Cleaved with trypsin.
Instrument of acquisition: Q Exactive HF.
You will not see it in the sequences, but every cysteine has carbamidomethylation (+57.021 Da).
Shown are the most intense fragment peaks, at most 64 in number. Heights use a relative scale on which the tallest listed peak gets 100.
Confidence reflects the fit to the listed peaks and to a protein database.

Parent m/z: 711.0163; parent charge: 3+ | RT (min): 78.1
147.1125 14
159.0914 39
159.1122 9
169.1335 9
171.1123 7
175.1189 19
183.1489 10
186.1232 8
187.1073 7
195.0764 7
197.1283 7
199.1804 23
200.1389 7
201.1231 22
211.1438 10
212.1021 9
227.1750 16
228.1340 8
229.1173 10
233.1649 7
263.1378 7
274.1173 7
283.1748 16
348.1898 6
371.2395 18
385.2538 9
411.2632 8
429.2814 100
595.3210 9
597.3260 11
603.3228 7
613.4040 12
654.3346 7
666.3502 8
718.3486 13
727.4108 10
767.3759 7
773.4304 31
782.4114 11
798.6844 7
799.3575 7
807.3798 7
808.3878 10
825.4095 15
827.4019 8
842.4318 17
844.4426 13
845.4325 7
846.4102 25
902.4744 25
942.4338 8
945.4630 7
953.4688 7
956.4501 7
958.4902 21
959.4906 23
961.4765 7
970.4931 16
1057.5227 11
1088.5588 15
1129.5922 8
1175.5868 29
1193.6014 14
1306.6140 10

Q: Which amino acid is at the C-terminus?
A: Lysine (K).

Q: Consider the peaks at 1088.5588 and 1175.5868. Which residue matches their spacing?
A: The gap comes to 87.0280. The residue that fits is serine (S), residue mass 87.0320.

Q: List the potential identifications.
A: NPDGTLNLMSWECAIPGKK
How sure: 99%

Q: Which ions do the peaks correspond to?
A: 429.28 is y(4), 159.09 is W immonium, 773.43 is y(7), 1175.59 is y(10), 902.47 is y(8), 283.17 is int PGK, 825.41 is b(8), 1088.56 is y(9), 147.11 is y(1), 613.40 is y(6), 808.39 is b(8)-NH3, 1306.61 is y(11), 212.10 is b(2), 195.08 is b(2)-NH3, 767.38 is y(13) 2+, 956.45 is b(9)

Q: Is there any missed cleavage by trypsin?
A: 1; cleavage was missed after K18.

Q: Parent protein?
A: UBC core domain-containing protein (A0A7M7HGQ6), residues 31 to 49; the same sequence is also encoded elsewhere (other genes: 1).

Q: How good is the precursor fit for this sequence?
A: From the calculated m/z, 711.0152, an error of +1.5 ppm follows.